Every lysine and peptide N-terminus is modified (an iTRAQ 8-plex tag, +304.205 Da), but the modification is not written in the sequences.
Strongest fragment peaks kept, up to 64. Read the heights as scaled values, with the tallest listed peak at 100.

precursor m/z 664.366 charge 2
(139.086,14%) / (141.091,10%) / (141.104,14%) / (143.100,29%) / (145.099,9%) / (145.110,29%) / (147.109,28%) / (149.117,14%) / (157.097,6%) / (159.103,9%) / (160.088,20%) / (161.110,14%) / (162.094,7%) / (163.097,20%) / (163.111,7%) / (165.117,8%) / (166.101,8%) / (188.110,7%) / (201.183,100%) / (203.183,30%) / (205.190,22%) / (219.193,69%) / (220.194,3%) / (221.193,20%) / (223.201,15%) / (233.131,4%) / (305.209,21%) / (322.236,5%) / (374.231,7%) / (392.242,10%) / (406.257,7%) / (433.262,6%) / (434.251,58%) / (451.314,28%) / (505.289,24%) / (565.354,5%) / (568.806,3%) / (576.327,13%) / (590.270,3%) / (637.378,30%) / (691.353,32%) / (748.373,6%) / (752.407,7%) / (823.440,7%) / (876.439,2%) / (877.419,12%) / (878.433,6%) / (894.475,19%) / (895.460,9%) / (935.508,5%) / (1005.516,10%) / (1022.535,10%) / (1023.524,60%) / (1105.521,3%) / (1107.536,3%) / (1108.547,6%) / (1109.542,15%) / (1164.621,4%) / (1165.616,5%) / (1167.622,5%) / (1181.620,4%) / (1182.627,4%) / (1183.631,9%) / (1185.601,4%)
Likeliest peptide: EAADGEK
Match probability: 0.99
Mods: only the fixed ones
Formula: C42[13C]14H94N14[15N]2O20
Calculated monoisotopic mass: 1326.7241 Da
Matched intensity: 27%
Backbone bonds with an ion: 6 of 6
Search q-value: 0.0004
Identified fragments: 305.209 (intact tag) | 406.257 (a(1)) | 434.251 (b(1)) | 451.314 (y(1)) | 505.289 (b(2)) | 576.327 (b(3)) | 637.378 (y(3)) | 691.353 (b(4)) | 748.373 (b(5)) | 752.407 (y(4)) | 823.440 (y(5)) | 877.419 (b(6)) | 894.475 (y(6))

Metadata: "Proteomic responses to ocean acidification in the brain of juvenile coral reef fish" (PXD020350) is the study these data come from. The sample was prepared from Acanthochromis polyacanthus. Experimental condition: material: whole brain; time: juvenile, 5 weeks old; extract: protein, tryptic peptides, SCX fractionated; mixed channels: control and elevated CO2 (short-term, long-term, inter-generational) for sensitive and tolerant parental phenotypes. Enzymatic digestion was performed using trypsin. Data acquired on Q Exactive HF.